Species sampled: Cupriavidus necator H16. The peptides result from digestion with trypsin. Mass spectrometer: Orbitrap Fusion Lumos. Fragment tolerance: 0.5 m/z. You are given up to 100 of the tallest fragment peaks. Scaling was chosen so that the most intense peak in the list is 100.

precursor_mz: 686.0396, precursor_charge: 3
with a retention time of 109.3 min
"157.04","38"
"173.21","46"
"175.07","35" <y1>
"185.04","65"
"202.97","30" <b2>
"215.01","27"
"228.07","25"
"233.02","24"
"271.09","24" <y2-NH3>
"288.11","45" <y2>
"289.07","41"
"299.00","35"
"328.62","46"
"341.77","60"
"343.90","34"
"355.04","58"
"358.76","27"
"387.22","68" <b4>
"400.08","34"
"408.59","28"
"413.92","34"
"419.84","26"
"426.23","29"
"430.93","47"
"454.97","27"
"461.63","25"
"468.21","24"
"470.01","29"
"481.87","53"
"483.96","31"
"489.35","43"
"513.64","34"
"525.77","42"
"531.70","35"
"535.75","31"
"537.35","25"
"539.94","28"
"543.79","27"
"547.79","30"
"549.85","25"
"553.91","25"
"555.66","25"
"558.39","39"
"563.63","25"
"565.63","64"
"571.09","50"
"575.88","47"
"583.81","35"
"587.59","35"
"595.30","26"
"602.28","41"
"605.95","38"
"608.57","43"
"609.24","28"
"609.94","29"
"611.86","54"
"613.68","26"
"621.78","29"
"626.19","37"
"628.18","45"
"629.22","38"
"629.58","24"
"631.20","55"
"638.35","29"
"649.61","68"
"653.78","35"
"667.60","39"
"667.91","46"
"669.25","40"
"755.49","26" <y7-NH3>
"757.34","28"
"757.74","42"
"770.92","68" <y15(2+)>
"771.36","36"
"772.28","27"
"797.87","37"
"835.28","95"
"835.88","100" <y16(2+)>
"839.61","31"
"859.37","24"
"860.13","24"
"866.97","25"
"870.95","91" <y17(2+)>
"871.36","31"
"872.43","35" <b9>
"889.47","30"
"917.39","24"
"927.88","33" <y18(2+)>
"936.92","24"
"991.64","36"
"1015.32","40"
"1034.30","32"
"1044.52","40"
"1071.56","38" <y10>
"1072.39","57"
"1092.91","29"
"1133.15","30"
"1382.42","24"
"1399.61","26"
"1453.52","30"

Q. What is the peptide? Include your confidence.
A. TTLAEGQGNIEAVLAGKDLR [0.99]

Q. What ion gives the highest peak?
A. m/z 835.88 represents y16(2+), namely the last 16 residues (EGQGNIEAVLAGKDLR), charge 2+.